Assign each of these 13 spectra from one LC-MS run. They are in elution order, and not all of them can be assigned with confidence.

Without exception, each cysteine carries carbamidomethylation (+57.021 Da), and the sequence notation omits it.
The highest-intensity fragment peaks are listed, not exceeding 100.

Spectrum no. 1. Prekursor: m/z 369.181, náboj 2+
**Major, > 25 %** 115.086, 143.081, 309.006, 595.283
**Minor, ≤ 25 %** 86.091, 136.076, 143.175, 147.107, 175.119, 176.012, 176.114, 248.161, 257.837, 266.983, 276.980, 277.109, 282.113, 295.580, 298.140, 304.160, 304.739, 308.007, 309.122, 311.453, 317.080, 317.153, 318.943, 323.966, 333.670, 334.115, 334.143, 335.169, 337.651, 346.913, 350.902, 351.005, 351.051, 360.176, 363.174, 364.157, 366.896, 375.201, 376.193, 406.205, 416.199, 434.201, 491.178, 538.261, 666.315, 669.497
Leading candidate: not identified

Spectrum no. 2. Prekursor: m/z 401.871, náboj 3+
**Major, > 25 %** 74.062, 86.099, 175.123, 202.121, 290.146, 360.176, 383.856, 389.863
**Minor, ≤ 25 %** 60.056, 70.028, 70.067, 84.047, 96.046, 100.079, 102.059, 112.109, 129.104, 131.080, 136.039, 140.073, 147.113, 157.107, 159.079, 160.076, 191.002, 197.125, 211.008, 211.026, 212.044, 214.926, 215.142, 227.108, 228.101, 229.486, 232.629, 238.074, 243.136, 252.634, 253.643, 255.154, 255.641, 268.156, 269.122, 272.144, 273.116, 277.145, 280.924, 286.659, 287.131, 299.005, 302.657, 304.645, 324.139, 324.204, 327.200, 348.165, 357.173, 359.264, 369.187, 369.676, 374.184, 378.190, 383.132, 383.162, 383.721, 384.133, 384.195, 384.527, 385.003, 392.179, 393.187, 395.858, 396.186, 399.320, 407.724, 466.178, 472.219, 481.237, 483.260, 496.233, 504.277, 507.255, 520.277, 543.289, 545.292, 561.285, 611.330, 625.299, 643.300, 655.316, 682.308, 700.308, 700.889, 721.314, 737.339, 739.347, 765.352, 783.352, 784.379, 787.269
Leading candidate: ELREDGTLDR
Assignment confidence: low, 60%
Other contenders: -
Ion assignments: 86.099 -> imm. L/I; 157.107 -> y1-H2O; 202.121 -> y3^2; 215.142 -> a2; 243.136 -> b2; 255.641 -> b4-H2O^2; 272.144 -> y5-H2O^2; 273.116 -> y2-NH3; 290.146 -> y2; 392.179 -> b7-H2O^2; 481.237 -> y8^2; 504.277 -> y4; 543.289 -> y5-H2O; 625.299 -> b5-H2O; 643.300 -> b5; 682.308 -> b6-H2O; 783.352 -> b7-H2O

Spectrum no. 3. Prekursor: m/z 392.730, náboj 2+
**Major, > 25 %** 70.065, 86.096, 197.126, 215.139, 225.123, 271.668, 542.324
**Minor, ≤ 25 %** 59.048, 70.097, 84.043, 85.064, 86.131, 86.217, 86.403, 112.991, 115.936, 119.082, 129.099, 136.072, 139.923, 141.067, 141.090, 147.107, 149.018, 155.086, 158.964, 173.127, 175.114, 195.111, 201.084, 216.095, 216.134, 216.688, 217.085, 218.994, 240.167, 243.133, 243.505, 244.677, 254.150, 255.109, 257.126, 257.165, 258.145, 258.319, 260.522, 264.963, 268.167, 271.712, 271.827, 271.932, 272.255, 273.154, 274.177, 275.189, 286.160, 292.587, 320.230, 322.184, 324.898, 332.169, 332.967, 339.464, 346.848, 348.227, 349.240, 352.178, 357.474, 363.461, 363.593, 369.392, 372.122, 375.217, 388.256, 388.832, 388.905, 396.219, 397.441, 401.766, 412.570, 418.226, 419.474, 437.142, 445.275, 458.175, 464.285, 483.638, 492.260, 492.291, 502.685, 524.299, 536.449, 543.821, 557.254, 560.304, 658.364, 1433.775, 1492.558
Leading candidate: no reliable match

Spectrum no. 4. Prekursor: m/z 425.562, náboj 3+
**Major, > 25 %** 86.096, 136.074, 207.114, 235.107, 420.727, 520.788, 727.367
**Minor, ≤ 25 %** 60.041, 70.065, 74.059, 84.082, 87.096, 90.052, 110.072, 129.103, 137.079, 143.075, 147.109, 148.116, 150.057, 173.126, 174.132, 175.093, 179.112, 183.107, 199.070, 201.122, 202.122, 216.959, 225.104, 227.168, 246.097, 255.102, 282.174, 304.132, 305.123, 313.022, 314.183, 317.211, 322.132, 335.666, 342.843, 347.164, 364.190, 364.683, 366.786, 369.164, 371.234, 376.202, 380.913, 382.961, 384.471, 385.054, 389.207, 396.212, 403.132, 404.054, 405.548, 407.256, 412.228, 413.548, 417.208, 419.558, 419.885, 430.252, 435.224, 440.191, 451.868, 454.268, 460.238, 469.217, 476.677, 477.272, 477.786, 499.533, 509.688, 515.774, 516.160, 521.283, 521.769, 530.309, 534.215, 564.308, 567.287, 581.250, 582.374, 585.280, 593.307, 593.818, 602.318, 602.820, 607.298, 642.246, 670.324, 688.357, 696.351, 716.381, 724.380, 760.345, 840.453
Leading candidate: AYSLIGSEHGIK
Assignment confidence: very high, 99%
Other contenders: -
Ion assignments: 74.059 -> y1^2; 84.082 -> imm. K-NH3; 86.096 -> imm. L/I; 110.072 -> imm. H; 129.103 -> y1-H2O; 136.074 -> imm. Y; 173.126 -> internal-SL-CO; 201.122 -> internal-SL; 207.114 -> a2; 235.107 -> b2; 304.132 -> b3-H2O; 317.211 -> y3; 364.190 -> y7^2; 417.208 -> b4-H2O; 419.558 -> precursor-H2O^3; 419.885 -> precursor-NH3^3; 420.727 -> y8^2; 435.224 -> b4; 454.268 -> y4; 477.272 -> y9^2; 520.788 -> y10^2; 593.307 -> y11-H2O^2; 602.318 -> y11^2; 602.820 -> y11^2 isotope; 727.367 -> y7; 840.453 -> y8

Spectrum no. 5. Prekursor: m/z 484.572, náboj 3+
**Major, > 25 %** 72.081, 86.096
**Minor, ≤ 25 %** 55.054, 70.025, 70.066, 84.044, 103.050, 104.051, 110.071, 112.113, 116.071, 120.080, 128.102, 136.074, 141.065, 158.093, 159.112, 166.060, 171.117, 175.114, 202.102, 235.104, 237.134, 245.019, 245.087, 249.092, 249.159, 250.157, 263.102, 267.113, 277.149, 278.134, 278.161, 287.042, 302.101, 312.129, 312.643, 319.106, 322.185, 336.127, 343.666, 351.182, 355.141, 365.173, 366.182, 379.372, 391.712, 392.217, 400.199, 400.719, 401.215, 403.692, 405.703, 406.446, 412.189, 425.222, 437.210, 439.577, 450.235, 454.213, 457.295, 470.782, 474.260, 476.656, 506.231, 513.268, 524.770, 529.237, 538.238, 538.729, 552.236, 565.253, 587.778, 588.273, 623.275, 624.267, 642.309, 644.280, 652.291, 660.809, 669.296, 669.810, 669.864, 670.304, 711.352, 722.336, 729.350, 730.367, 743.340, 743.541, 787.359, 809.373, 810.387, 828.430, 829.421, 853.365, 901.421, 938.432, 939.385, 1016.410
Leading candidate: no confident match

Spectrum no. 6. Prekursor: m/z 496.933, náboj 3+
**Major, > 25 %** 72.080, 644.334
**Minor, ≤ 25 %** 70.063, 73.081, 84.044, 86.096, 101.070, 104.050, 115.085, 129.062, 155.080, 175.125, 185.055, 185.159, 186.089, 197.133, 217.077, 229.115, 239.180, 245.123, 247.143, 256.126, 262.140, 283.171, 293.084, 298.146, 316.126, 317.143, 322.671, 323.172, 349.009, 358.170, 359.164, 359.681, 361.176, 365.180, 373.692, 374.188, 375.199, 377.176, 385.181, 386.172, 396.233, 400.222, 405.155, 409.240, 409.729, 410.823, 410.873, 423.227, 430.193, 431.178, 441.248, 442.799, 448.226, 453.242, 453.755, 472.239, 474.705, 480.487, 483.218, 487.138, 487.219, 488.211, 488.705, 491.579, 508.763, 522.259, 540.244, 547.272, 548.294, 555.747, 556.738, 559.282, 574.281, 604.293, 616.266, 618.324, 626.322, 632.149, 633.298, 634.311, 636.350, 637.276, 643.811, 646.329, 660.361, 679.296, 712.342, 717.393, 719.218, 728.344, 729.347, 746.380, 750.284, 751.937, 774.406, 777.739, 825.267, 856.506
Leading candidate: QFTAGQLVPGEVSR
Assignment confidence: high, 90%
Other contenders: -
Ion assignments: 72.080 -> imm. V; 84.044 -> imm. E-H2O; 86.096 -> imm. L/I; 101.070 -> a1; 155.080 -> internal-PG; 245.123 -> y2-NH3; 322.671 -> y6^2; 358.170 -> internal-TAGQ; 377.176 -> b3; 488.211 -> b5-NH3; 548.294 -> y11-NH3^2; 616.266 -> b6-NH3; 626.322 -> y6-H2O; 633.298 -> b6; 644.334 -> y6; 729.347 -> b7-NH3; 746.380 -> b7

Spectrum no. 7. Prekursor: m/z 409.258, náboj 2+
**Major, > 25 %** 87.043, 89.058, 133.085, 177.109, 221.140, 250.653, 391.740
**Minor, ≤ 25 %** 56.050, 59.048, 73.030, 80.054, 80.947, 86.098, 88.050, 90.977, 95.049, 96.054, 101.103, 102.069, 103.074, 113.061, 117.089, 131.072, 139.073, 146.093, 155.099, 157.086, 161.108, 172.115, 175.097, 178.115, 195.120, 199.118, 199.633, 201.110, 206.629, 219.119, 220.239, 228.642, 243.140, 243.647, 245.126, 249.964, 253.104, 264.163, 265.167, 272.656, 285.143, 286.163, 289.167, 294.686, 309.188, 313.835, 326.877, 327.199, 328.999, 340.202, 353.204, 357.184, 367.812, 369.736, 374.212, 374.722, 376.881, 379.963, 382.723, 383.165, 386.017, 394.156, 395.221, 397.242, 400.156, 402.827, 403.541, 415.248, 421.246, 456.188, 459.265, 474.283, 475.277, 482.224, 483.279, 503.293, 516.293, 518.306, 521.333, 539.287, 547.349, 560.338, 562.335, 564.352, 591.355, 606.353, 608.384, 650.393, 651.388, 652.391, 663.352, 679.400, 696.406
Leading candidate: unknown

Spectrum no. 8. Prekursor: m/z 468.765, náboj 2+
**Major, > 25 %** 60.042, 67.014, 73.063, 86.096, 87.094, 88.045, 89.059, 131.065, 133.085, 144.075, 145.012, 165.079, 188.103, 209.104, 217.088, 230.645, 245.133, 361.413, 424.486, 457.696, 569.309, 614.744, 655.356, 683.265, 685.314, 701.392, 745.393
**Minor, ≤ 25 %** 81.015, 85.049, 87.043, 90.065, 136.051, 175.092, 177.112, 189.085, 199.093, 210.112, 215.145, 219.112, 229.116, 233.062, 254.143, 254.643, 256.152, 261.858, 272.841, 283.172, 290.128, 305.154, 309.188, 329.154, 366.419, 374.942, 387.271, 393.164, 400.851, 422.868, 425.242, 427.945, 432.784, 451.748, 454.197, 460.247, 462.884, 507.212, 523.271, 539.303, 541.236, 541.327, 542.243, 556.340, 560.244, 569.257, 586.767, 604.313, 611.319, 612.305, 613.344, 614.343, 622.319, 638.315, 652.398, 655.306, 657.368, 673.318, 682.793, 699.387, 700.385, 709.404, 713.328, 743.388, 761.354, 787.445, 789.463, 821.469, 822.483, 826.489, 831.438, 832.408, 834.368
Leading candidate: not identified

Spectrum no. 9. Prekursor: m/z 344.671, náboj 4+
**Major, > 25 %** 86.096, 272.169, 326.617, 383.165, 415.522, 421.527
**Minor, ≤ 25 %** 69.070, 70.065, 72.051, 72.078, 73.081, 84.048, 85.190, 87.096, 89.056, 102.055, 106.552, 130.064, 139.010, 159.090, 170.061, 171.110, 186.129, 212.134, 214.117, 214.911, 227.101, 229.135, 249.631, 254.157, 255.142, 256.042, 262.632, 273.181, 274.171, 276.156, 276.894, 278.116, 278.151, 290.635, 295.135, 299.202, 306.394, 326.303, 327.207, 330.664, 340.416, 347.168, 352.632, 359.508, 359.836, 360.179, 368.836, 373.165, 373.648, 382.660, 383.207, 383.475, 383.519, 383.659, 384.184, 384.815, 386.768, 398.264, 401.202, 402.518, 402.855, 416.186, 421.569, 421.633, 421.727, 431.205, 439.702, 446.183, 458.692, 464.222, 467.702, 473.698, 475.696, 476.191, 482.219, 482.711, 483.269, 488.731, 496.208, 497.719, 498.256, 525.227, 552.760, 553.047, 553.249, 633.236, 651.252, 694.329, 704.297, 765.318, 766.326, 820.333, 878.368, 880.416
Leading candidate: no peptide assigned

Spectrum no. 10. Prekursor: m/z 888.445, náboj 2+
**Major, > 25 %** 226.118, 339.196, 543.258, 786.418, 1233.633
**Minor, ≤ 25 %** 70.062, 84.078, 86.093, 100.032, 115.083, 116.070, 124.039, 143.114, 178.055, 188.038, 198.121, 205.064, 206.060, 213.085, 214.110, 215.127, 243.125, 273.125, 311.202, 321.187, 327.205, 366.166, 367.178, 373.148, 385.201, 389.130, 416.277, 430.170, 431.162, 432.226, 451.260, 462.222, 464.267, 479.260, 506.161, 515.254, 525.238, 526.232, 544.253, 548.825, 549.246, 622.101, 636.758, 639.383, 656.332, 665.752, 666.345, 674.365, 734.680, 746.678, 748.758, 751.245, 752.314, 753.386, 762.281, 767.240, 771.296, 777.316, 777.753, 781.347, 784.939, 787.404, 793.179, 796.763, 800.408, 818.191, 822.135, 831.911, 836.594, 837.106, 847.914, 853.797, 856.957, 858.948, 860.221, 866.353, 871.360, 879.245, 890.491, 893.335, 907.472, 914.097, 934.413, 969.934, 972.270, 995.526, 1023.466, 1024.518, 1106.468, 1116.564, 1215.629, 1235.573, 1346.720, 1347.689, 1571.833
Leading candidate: GM[Oxidation]PQIPIEIDSDGFIK
Assignment confidence: high, 90%
Other contenders: -
Ion assignments: 205.064 -> b2; 430.170 -> b4; 479.260 -> b5-CH4SO; 526.232 -> b5-NH3; 543.258 -> b5; 666.345 -> y6; 753.386 -> b7; 786.418 -> y14^2; 995.526 -> b9; 1215.629 -> y11-H2O; 1233.633 -> y11; 1346.720 -> y12; 1571.833 -> y14

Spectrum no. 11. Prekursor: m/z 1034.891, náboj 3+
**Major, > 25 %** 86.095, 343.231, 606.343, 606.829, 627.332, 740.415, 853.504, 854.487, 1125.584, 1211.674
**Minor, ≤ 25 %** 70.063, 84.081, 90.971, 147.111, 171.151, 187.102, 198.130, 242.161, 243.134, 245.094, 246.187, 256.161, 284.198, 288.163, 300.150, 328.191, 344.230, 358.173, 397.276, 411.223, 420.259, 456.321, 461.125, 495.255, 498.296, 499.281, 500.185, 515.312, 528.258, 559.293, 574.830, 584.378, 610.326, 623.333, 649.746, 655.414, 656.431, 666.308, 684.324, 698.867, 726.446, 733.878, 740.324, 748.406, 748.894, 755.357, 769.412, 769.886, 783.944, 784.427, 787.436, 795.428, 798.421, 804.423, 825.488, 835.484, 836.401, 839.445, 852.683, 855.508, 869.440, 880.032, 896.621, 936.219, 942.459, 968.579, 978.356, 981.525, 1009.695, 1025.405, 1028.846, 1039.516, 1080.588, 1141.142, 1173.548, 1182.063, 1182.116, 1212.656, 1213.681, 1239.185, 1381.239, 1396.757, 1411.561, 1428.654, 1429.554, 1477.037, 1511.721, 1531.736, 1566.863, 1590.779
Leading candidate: ELDVGILLPETGDLAAVGQPM[Oxidation]IQAAQIPVK
Assignment confidence: high, 85%
Other contenders: -
Ion assignments: 70.063 -> imm. P; 84.081 -> imm. K-NH3; 86.095 -> imm. L/I; 147.111 -> y1; 243.134 -> b2; 245.094 -> internal-PM[Oxidation]; 284.198 -> internal-GIL; 343.231 -> y3; 456.321 -> y4; 584.378 -> y5; 606.343 -> y11^2; 627.332 -> b6; 655.414 -> y6; 726.446 -> y7; 740.415 -> b7; 748.406 -> y14^2; 783.944 -> y15^2; 835.484 -> b8-H2O; 853.504 -> b8; 1125.584 -> y22^2; 1182.116 -> y23^2; 1211.674 -> y11; 1396.757 -> y13; 1566.863 -> y15

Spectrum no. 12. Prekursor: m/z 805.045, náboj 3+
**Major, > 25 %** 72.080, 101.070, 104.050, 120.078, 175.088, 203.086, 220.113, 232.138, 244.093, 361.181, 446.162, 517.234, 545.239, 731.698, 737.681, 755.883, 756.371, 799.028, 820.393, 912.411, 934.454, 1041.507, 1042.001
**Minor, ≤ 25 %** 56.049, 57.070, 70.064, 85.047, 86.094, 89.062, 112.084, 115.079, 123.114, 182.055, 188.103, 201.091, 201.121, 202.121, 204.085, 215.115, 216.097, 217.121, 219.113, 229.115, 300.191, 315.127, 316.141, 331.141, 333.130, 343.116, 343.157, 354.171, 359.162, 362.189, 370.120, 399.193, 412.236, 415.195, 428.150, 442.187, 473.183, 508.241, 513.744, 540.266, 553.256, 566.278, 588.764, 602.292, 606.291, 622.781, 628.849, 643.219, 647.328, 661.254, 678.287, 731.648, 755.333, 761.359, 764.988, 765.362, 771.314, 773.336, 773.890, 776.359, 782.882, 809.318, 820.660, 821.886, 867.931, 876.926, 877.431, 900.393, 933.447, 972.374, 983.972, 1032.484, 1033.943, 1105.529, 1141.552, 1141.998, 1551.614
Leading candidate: no peptide assigned

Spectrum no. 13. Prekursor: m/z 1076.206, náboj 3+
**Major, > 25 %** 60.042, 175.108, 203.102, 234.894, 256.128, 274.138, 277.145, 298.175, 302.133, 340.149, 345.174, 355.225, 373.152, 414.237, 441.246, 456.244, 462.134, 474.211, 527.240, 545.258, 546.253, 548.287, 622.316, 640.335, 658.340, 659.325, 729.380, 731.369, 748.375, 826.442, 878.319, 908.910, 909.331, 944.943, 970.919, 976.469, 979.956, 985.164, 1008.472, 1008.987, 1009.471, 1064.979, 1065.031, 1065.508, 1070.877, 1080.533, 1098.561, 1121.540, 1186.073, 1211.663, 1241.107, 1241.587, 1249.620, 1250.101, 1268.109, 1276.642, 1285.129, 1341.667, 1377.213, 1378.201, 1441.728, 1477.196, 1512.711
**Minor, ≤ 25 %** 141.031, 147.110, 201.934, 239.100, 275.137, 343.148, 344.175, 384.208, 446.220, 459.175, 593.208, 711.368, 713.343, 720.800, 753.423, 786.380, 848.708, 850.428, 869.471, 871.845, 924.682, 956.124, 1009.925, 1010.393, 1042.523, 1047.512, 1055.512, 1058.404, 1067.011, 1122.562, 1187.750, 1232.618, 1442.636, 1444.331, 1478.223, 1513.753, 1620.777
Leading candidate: TTAAEALAQQLIGAADYDVQTYAISQKEEK
Assignment confidence: high, 90%
Other contenders: -
Ion assignments: 175.108 -> a2; 203.102 -> b2; 256.128 -> b3-H2O; 274.138 -> b3; 345.174 -> b4; 441.246 -> internal-LAQQ; 446.220 -> a5; 474.211 -> b5; 527.240 -> b6-H2O; 545.258 -> b6; 548.287 -> y9^2; 640.335 -> b7-H2O; 658.340 -> b7; 711.368 -> b8-H2O; 729.380 -> b8; 731.369 -> y6-NH3; 748.375 -> y6; 979.956 -> y17^2; 985.164 -> y27^3; 1008.472 -> y18^2; 1042.523 -> y29^3; 1065.031 -> y19^2; 1098.561 -> b11; 1211.663 -> b12; 1241.107 -> y22-NH3^2; 1249.620 -> y22^2; 1276.642 -> y23-NH3^2; 1285.129 -> y23^2; 1341.667 -> y24^2; 1377.213 -> y25^2; 1441.728 -> y26^2

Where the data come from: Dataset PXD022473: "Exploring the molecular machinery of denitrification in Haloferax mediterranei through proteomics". This sample is of Haloferax mediterranei ATCC 33500 origin. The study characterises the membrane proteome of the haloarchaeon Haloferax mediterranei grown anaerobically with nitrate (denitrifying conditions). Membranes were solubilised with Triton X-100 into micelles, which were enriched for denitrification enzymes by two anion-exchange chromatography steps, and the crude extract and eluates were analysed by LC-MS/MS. Sample conditions: strain: R-4 (ATCC 33500); material: membrane fraction (detergent micelles); genotype: wild type; treatment: anaerobic with 50 mM nitrate (denitrifying); time: 6 days anaerobic incubation; medium: 20% salt water with 0.5% yeast extract; extract: Triton X-100 solubilised membrane proteins; method: reversed-phase peptide LC, positive ESI QTOF, Auto MS/MS. Enzyme used for proteolysis: trypsin. The method of fragmentation was CID.